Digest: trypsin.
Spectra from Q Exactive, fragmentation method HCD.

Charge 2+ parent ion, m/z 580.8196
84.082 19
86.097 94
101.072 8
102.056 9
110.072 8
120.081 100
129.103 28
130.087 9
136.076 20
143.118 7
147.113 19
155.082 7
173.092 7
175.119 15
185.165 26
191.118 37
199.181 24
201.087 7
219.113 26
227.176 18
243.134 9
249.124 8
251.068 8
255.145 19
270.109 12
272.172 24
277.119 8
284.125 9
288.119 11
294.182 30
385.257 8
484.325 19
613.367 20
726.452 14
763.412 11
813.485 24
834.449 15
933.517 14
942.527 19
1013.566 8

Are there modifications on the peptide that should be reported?
No, nothing to report.

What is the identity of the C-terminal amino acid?
Arginine, i.e. R.

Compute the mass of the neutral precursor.
In daltons, 1159.625, from (m/z − 1.00728) × 2.

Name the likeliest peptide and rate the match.
FAESLEVIPR (prob. 99%)

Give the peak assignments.
imm. F: 120.081
imm. L/I: 86.097
a2: 191.118
b2: 219.113
y7: 813.485
y2: 272.172
y5: 613.367
y2-NH3: 255.145
y4: 484.325
y8: 942.527
y1: 175.119
y6: 726.452
int. AES-H2O: 270.109
int. AES: 288.119
int. LE: 243.134
imm. E: 102.056
y9: 1013.566
y3: 385.257
int. AE: 201.087
int. AE-CO: 173.092

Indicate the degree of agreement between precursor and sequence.
Expected m/z 580.8191; deviation +0.8 ppm.

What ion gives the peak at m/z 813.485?
The ion at m/z 813.485 is y7, corresponding to the last 7 residues (SLEVIPR), charge 1+.